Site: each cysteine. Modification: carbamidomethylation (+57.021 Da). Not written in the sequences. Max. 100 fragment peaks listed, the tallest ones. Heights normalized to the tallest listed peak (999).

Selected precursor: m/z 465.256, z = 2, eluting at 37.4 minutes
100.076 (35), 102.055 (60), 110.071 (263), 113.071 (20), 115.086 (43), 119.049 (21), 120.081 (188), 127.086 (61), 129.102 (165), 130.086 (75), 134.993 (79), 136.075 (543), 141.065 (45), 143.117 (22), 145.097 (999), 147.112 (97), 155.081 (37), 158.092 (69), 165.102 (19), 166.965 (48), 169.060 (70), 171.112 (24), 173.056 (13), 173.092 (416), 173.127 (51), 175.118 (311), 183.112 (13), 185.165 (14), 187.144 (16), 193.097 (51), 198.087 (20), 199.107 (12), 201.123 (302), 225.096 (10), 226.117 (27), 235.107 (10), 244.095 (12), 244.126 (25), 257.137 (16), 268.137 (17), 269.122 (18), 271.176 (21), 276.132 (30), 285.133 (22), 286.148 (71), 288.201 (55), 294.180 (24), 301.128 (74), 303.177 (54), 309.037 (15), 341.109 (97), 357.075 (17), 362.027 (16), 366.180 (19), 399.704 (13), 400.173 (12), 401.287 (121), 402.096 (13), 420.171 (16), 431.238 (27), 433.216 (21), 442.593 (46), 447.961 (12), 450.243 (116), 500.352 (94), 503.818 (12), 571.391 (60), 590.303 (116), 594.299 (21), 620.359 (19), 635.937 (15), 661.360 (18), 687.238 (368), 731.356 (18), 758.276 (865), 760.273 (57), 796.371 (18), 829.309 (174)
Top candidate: EGGDAVILR (0.90)
Calculated monoisotopic mass: 928.4978 Da; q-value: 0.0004; From protein: Uncharacterized protein (HMPREF9195_02089, A0AA87TE81); Residues: 163-171; Order not shown by the fragments: E1-G3
Peak identities: 175.118 (y1) | 288.201 (y2) | 401.287 (y3) | 500.352 (y4) | 571.391 (y5) | 244.095 (b3) | 158.092 (y1-NH3) | 271.176 (y2-NH3) | 169.060 (b2-H2O) | 341.109 (b4-H2O) | 102.055 (a1)

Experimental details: Recorded for this sample: material: cell pellet. Protease: trypsin. Instrument for these spectra: Q Exactive.